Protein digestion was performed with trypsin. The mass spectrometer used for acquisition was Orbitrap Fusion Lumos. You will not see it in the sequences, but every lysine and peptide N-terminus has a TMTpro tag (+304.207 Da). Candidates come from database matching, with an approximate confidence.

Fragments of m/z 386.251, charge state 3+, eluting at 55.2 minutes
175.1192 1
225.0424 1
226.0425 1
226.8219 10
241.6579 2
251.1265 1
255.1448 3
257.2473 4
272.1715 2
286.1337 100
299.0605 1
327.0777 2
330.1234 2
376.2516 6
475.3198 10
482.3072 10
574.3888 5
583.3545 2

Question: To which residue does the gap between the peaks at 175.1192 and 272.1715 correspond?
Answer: Here the gap is 97.0523, a match for proline (P) with its residue mass of 97.0528.

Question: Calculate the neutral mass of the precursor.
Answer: The neutral mass is 1155.731 Da, from (m/z − 1.00728) × 3.

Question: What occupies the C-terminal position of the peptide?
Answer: The residue is arginine (R).

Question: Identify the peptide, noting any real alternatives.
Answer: AVVTPLPR (confidence 99%)

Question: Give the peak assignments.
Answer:
175.12  y1
241.66  y4^2+
255.14  y2-17
272.17  y2
376.25  b1
475.32  b2
482.31  y4
574.39  b3
583.35  y5

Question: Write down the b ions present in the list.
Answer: b1, b2 and b3.

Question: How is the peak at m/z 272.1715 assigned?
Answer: What appears at m/z 272.1715 is y2, namely the last 2 residues (PR), charge 1+.

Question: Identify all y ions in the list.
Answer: y1, y2, y4 and y5.

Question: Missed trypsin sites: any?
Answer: None.